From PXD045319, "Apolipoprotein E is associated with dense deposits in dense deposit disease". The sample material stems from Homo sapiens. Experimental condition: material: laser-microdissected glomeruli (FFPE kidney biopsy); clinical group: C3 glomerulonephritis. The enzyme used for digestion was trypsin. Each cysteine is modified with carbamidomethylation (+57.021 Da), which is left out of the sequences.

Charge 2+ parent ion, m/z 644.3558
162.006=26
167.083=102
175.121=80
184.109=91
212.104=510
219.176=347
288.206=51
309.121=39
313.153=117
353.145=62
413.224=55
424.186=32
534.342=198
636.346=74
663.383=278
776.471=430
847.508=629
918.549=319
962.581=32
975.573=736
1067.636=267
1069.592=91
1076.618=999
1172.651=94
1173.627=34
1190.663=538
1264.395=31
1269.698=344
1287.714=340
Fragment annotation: 175.12: y1, 288.21: y2, 534.34: y4, 663.38: y5, 776.47: y6, 847.51: y7, 918.55: y8, 975.57: y9, 1076.62: y10, 1190.66: y11, 212.10: b2, 313.15: b3, 1172.65: y11-H2O, 1173.63: y11-NH3, 353.15: b4-NH3, 424.19: b5-NH3, 184.11: a2, 1287.71: precursor
Proposed peptide: PNTGAALEFVLR
P(correct): 0.99
PTMs: none
Precursor error: -1.0 ppm
Termini: one end was not made by the enzyme